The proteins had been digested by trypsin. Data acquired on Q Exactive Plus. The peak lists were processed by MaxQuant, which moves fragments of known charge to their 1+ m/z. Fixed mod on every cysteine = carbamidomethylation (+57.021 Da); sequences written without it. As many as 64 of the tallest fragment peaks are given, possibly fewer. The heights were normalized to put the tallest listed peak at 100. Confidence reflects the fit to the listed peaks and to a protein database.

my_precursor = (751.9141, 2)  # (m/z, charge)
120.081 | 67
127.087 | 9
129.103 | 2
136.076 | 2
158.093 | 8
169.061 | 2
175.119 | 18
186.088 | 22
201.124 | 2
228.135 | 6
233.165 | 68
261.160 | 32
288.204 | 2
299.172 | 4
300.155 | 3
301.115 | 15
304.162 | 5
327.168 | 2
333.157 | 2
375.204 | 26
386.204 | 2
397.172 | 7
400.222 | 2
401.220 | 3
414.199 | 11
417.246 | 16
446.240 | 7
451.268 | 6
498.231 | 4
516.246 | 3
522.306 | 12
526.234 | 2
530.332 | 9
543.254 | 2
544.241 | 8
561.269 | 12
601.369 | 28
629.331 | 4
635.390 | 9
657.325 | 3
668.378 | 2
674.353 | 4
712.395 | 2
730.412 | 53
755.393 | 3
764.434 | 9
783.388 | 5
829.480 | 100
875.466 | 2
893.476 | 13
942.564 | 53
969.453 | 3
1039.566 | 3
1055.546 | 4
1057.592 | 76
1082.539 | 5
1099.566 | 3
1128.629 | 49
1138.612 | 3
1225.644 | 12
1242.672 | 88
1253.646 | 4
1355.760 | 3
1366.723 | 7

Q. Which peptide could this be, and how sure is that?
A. FLNADIVEAILER, probability 99%

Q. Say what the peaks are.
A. y(1)+ +R at 175.12, y(2)+ +E at 304.16, y(3)+ +L at 417.25, y(4)+ +I at 530.33, y(5)+ +A at 601.37, y(6)+ +E at 730.41, y(7)+ +V at 829.48, y(8)+ +I at 942.56, y(9)+ +D at 1057.59, y(10)+ +A at 1128.63, y(11)+ +N at 1242.67, y(12)+ +L at 1355.76, b(2)+ +FL at 261.16, b(3)+ +N at 375.20, b(4)+ +A at 446.24, b(5)+ +D at 561.27, b(6)+ +I at 674.35, y(1)-NH3+ at 158.09, y(3)-NH3+ at 400.22, y(6)-H2O+ at 712.40, y(11)-NH3+ at 1225.64, b(5)-H2O+ at 543.25, b(5)-NH3+ at 544.24, b(6)-NH3+ at 657.33, a(2)+ at 233.17, internal NA at 186.09, internal LN at 228.14, internal LNA at 299.17, internal ADI at 300.16, internal NAD at 301.12, internal LNAD at 414.20, imm(F) at 120.08

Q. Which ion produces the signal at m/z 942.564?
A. That's y(8)+ at m/z 942.564, in other words the last 8 residues (IVEAILER), charge 1+.

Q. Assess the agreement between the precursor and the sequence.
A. Referenced to the computed m/z of 751.9143, the error is -0.3 ppm.